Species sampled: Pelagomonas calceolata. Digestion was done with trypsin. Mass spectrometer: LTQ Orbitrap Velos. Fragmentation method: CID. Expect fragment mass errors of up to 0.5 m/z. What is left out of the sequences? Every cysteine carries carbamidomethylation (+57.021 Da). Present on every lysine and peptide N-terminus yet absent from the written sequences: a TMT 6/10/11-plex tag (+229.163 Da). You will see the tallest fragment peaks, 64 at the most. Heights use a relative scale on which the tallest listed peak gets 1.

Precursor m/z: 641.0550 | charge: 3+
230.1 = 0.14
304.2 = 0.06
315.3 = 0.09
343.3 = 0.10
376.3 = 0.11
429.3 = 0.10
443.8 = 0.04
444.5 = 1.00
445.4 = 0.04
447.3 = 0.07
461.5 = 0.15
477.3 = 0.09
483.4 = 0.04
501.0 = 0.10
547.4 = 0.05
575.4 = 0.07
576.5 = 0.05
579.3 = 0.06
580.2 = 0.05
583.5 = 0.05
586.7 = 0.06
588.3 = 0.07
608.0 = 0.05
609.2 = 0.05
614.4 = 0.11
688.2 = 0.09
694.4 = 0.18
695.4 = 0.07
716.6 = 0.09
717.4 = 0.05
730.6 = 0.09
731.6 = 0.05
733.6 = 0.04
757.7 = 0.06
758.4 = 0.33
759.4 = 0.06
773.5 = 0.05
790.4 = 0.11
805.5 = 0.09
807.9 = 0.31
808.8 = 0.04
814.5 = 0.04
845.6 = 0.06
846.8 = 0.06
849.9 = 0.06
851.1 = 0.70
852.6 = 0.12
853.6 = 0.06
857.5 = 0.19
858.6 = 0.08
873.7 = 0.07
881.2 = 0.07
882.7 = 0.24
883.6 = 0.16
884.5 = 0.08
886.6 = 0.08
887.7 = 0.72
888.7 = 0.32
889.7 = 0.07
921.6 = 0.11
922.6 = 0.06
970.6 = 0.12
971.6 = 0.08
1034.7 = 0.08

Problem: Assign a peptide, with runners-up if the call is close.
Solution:
- IM(ox)GPNYIPGKK | 0.99

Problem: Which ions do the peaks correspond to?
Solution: a1 315.3, b1 343.3, y1 376.3, y4++ 444.5, b6++ 461.5, y5++ 501.0, b3 547.4, y8++ 688.2, y9++ or y2-NH3 716.6, y2 733.6, b5 758.4, b5 iso1 759.4, y3 or y10++ 790.4, y4 887.7, y4 iso1 888.7, b6 921.6, b6 iso1 922.6, b7 1034.7

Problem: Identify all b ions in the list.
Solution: b1, b3, b5, b6 and b7.